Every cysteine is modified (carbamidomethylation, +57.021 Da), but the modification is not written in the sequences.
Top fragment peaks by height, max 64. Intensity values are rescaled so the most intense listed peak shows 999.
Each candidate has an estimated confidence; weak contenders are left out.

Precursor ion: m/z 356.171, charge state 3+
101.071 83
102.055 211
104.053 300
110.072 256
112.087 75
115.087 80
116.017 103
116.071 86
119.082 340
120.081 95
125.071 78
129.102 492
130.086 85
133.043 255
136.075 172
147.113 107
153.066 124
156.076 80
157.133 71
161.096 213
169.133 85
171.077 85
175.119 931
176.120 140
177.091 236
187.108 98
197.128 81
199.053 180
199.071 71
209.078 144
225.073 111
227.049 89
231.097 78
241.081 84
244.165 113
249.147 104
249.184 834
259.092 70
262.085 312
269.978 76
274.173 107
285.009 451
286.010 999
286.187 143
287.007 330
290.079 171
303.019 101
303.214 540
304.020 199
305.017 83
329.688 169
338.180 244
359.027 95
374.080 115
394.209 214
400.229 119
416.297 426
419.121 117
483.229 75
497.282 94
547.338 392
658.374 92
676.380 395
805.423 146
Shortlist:
1) TCEEMIKR: 50%
2) TCEEMLKR: 50%
Mass alone cannot separate the I and L versions.
Precursor neutral mass: 1065.491 Da
Fragment matches under the best match:
102.055: E immonium
104.053: M immonium
112.087: R-NH3 immonium
133.043: C(cam) immonium
175.119: y1
262.085: b2
274.173: y4²⁺
286.187: y2-NH3
303.214: y2
329.688: y5-H2O²⁺
394.209: y6-H2O²⁺
416.297: y3
419.121: int CEE
483.229: y7²⁺
547.338: y4
658.374: y5-H2O
676.380: y5
805.423: y6

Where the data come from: The specimen is from Arabidopsis thaliana. Conditions of this sample: genotype: FER-GFP transgenic; treatment: FER-GFP pull-down. Digestion enzyme: trypsin. Mass spectrometer: Q Exactive Plus. Fragmentation method: HCD.